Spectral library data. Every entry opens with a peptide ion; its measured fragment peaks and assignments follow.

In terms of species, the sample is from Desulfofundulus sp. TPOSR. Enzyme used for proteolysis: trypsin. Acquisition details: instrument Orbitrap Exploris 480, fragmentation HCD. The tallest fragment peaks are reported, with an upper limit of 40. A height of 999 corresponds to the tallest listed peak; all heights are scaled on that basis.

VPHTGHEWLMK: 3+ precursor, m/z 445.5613
<pre>
m/z 104.053 ab 115 assignment imm M
m/z 110.072 ab 274 assignment imm H
m/z 129.103 ab 853 assignment y1-H2O
m/z 130.087 ab 166 assignment y1-NH3
m/z 136.076 ab 169
m/z 147.113 ab 188 assignment y1
m/z 159.093 ab 110 assignment imm W
m/z 169.135 ab 79 assignment a2
m/z 175.121 ab 120
m/z 182.082 ab 76
m/z 187.145 ab 122
m/z 204.136 ab 194
m/z 222.126 ab 97
m/z 235.120 ab 199
m/z 240.136 ab 428
m/z 250.120 ab 187
m/z 278.154 ab 119 assignment y2
m/z 306.698 ab 98
m/z 335.211 ab 70
m/z 345.228 ab 86
m/z 353.221 ab 119
m/z 371.233 ab 125
m/z 380.188 ab 142 assignment y9+++
m/z 380.739 ab 150
m/z 387.724 ab 190
m/z 406.539 ab 70
m/z 412.540 ab 322 assignment y10+++
m/z 423.193 ab 72
m/z 432.258 ab 188
m/z 436.256 ab 462
m/z 479.734 ab 91
m/z 501.251 ab 70 assignment y8++
m/z 519.292 ab 731
m/z 560.776 ab 171 assignment y9-H2O++
m/z 569.779 ab 242 assignment y9++
m/z 612.387 ab 338
m/z 618.300 ab 106 assignment y10++
m/z 632.376 ab 999
m/z 659.365 ab 98
m/z 1001.501 ab 95 assignment y8
</pre>
Certainty: near certain

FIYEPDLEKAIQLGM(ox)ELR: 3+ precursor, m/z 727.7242
<pre>
m/z 120.081 ab 540 assignment imm F
m/z 129.103 ab 59
m/z 136.076 ab 246 assignment imm Y
m/z 175.120 ab 60 assignment y1
m/z 213.089 ab 99 assignment internal PD
m/z 233.166 ab 999 assignment a2
m/z 261.161 ab 392 assignment b2
m/z 265.121 ab 134 assignment internal YE-CO
m/z 293.114 ab 176 assignment internal YE
m/z 326.174 ab 77 assignment internal PDL
m/z 424.225 ab 121 assignment b3
m/z 455.216 ab 168 assignment internal EPDL
m/z 543.631 ab 118
m/z 557.308 ab 65 assignment y5-CH4SO
m/z 583.308 ab 107 assignment internal PDLEK
m/z 621.307 ab 186 assignment y5
m/z 636.348 ab 51
m/z 654.352 ab 82 assignment internal PDLEKA
m/z 670.395 ab 51 assignment y6-CH4SO
m/z 708.908 ab 75 assignment y12++
m/z 734.395 ab 158 assignment y6
m/z 767.440 ab 52
m/z 782.941 ab 381 assignment y14-CH4SO++
m/z 814.942 ab 954 assignment y14++
m/z 838.462 ab 80
m/z 862.438 ab 192 assignment y7
m/z 863.458 ab 69
m/z 870.453 ab 111 assignment y15-H2O++
m/z 879.465 ab 142 assignment y15++
m/z 895.500 ab 51
m/z 911.530 ab 118 assignment y8-CH4SO
m/z 929.000 ab 192 assignment y16-CH4SO++
m/z 960.993 ab 501 assignment y16++
m/z 975.531 ab 187 assignment y8
m/z 982.570 ab 103 assignment y9-CH4SO
m/z 1046.578 ab 260 assignment y9
m/z 1110.688 ab 54
m/z 1174.664 ab 63 assignment y10
m/z 1175.667 ab 81 assignment y10 isotope
m/z 1303.699 ab 83 assignment y11
</pre>
Certainty: very likely

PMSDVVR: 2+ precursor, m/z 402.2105
<pre>
m/z 104.053 ab 19 assignment imm M
m/z 110.072 ab 365
m/z 120.081 ab 12
m/z 129.103 ab 20
m/z 132.103 ab 49
m/z 138.067 ab 53
m/z 150.059 ab 11
m/z 153.103 ab 270
m/z 164.119 ab 24
m/z 166.087 ab 12
m/z 175.120 ab 88 assignment y1
m/z 187.109 ab 24
m/z 192.114 ab 14
m/z 201.107 ab 284 assignment a2
m/z 209.141 ab 825
m/z 229.101 ab 79 assignment b2
m/z 237.136 ab 999
m/z 255.146 ab 40
m/z 257.162 ab 29 assignment y2-NH3
m/z 265.156 ab 88
m/z 274.189 ab 15 assignment y2
m/z 302.135 ab 27 assignment internal SDV
m/z 316.134 ab 13 assignment b3
m/z 343.162 ab 12
m/z 366.194 ab 48
m/z 373.257 ab 149 assignment y3
m/z 384.206 ab 23
m/z 393.205 ab 25 assignment parent-H2O++
m/z 405.182 ab 14
m/z 431.161 ab 14 assignment b4
m/z 433.178 ab 15 assignment internal MSDV
m/z 488.286 ab 51 assignment y4
m/z 541.266 ab 11
m/z 542.315 ab 19
m/z 558.291 ab 45 assignment y5-NH3
m/z 575.317 ab 694 assignment y5
m/z 627.396 ab 13
m/z 671.373 ab 11
m/z 688.346 ab 39 assignment y6-H2O
m/z 706.358 ab 667 assignment y6
</pre>
Certainty: near certain

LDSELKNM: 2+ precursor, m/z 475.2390
<pre>
m/z 104.054 ab 246 assignment imm M
m/z 110.072 ab 96
m/z 120.082 ab 199
m/z 129.103 ab 999
m/z 136.077 ab 120
m/z 150.059 ab 142 assignment y1
m/z 152.145 ab 177
m/z 169.171 ab 591
m/z 183.113 ab 276
m/z 197.166 ab 383
m/z 198.124 ab 96
m/z 201.125 ab 462 assignment a2
m/z 217.084 ab 177
m/z 217.140 ab 211
m/z 229.119 ab 449 assignment b2
m/z 231.150 ab 118
m/z 242.189 ab 242
m/z 248.178 ab 170
m/z 264.104 ab 119 assignment y2
m/z 314.102 ab 127 assignment internal DSE-H2O
m/z 316.242 ab 135
m/z 332.112 ab 168 assignment internal DSE
m/z 344.236 ab 230
m/z 345.195 ab 165
m/z 372.204 ab 103
m/z 373.192 ab 192
m/z 390.215 ab 387
m/z 392.199 ab 337 assignment y3
m/z 441.254 ab 136
m/z 445.199 ab 168 assignment b4
m/z 457.294 ab 113
m/z 458.278 ab 534
m/z 505.284 ab 301 assignment y4
m/z 572.313 ab 203
m/z 573.298 ab 115
m/z 687.338 ab 101
m/z 721.359 ab 314 assignment y6
m/z 801.403 ab 118
m/z 819.384 ab 103
m/z 836.389 ab 304 assignment y7
</pre>
Certainty: near certain

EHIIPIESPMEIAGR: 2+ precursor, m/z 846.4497
<pre>
m/z 110.072 ab 28 assignment imm H
m/z 120.082 ab 33
m/z 129.103 ab 67
m/z 133.295 ab 25
m/z 133.406 ab 24
m/z 136.076 ab 87
m/z 175.120 ab 38 assignment y1
m/z 242.152 ab 39 assignment internal IAG
m/z 249.100 ab 133 assignment b2-H2O
m/z 267.111 ab 457 assignment b2
m/z 267.147 ab 28
m/z 362.185 ab 126 assignment b3-H2O
m/z 371.199 ab 25
m/z 380.195 ab 757 assignment b3
m/z 392.235 ab 55
m/z 447.275 ab 42
m/z 465.285 ab 43 assignment a4
m/z 475.271 ab 33 assignment b4-H2O
m/z 493.280 ab 179 assignment b4
m/z 531.326 ab 27
m/z 677.348 ab 32
m/z 685.863 ab 141
m/z 742.378 ab 38
m/z 748.373 ab 30
m/z 773.401 ab 41 assignment y7
m/z 860.436 ab 58 assignment y8
m/z 987.543 ab 55
m/z 989.489 ab 41 assignment y9
m/z 1027.550 ab 31
m/z 1044.569 ab 115
m/z 1045.547 ab 83
m/z 1103.561 ab 27
m/z 1148.606 ab 25
m/z 1172.617 ab 41
m/z 1199.618 ab 999 assignment y11
m/z 1274.668 ab 26
m/z 1312.698 ab 155 assignment y12
m/z 1314.691 ab 31
m/z 1370.717 ab 51
m/z 1425.795 ab 82 assignment y13
</pre>
Certainty: near certain